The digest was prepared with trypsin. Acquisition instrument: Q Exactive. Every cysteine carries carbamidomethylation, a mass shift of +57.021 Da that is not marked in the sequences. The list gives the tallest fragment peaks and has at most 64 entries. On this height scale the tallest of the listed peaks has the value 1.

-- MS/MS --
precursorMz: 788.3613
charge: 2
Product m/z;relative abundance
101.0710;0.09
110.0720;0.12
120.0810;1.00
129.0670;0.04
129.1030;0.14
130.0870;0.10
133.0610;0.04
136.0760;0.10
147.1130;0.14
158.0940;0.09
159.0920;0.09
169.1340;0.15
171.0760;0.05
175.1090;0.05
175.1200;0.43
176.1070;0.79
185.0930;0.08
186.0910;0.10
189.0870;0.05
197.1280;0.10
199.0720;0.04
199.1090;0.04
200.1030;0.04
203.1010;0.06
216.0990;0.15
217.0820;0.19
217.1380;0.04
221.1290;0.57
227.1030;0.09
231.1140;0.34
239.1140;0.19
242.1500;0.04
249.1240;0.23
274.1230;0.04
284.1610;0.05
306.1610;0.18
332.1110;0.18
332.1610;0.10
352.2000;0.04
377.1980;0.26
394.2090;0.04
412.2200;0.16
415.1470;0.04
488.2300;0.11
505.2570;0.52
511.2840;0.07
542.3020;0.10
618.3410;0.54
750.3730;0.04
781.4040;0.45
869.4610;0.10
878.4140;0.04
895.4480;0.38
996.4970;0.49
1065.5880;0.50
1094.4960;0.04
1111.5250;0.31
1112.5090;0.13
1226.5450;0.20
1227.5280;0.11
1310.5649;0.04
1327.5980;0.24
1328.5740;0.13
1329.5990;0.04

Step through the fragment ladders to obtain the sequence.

Precursor at m/z 788.3613 and 2+, hence neutral mass 1574.708 Da.

y ladder as read from the C-terminus, with water plus a proton (19.018) as the base:
y1 175.1200: +156.1022 = R
y2 306.1610: +131.0410 = M
y3 377.1980: +71.0370 = A
y4 505.2570: +128.0590 = Q
y5 618.3410: +113.0840 = L/I
y6 781.4040: +163.0630 = Y
y7 895.4480: +114.0440 = N
y8 996.4970: +101.0490 = T
y9 1111.5250: +115.0280 = D
y10 1226.5450: +115.0200 = D
y11 1327.5980: +101.0530 = T
From the final y ion to the full peptide (MH+): 248.12 = a gap that could be F + T

Sequence with mass gaps: [248.12]TDDTNYLQAMR. Mass does not tell L from I, so L stands for either.

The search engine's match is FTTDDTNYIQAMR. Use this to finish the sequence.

The gap of 248.12 is FT, calculated 248.116.
Total: 1574.704 Da calculated, 1574.708 Da from the precursor.

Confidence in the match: 99%
Annotation: 101.0710 -> imm Q, 120.0810 -> imm F, 136.0760 -> imm Y, 158.0940 -> y1-NH3+, 175.1200 -> y1+, 189.0870 -> int TD-CO, 199.0720 -> int TD-H2O, 200.1030 -> int QA, 216.0990 -> int TN, 217.0820 -> int TD, 221.1290 -> a2+, 231.1140 -> b2-H2O+, 242.1500 -> int IQ, 249.1240 -> b2+, 306.1610 -> y2+, 332.1110 -> int TDD, 332.1610 -> b3-H2O+, 377.1980 -> y3+, 488.2300 -> y4-NH3+, 505.2570 -> y4+, 618.3410 -> y5+, 781.4040 -> y6+, 878.4140 -> y7-NH3+, 895.4480 -> y7+, 996.4970 -> y8+, 1094.4960 -> y9-NH3+, 1111.5250 -> y9+, 1226.5450 -> y10+, 1310.5649 -> y11-NH3+, 1327.5980 -> y11+